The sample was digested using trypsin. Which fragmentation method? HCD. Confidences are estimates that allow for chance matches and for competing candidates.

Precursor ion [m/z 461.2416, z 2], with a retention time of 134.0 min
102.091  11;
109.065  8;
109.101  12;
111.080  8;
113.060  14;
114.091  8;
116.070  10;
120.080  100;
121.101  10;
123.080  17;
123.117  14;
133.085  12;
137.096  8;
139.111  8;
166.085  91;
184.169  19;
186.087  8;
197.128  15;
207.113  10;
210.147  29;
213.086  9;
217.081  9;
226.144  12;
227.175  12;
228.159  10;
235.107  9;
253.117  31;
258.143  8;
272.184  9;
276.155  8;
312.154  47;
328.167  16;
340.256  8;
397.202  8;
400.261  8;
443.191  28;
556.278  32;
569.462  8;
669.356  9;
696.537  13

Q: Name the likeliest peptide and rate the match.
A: DPVMLLSF [99%]

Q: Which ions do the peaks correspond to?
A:
120.08 imm(F)
166.09 y1
312.15 b3
556.28 b5
253.12 y2
443.19 b4
328.17 internal-PVM
197.13 internal-PV
227.18 internal-LL
669.36 b6
235.11 y2-H2O
213.09 b2